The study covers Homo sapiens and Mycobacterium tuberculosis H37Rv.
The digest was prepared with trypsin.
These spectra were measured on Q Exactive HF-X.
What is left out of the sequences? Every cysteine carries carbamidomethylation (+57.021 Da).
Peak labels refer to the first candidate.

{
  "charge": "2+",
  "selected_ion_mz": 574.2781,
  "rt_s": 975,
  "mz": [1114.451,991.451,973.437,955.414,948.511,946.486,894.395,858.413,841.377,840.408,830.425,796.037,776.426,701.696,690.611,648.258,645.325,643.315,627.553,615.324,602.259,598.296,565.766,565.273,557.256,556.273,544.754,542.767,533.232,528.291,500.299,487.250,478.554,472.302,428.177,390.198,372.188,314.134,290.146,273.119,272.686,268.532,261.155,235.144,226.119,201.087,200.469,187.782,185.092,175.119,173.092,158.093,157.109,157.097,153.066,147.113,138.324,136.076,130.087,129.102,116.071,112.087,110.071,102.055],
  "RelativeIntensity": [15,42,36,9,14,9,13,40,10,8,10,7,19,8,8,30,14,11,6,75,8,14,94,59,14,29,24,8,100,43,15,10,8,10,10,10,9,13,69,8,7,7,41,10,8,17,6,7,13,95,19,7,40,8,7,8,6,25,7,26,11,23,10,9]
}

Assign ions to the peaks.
{"y1": 175.119, "y2": 290.146, "y5": 533.232, "y6": 648.258, "y8": 894.395, "y9": 991.451, "b4": 500.299, "b5": 615.324, "b8": 858.413, "b9": 973.437, "y1-18": 157.109, "y1-17": 158.093, "y2-17": 273.119, "b5-17": 598.296, "b8-18": 840.408, "b8-17": 841.377, "a4": 472.302, "parent-18^2": 565.273, "parent-17^2": 565.766, "imm E": 102.055, "imm R-17": 112.087}

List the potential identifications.
RPFVN[+0.9840]GGEDR (confidence 99%)

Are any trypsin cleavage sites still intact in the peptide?
There are none.

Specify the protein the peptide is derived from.
Haloalkane dehalogenase 3 (dhaA, P9WMR9, Mycobacterium tuberculosis), residues 193 to 202.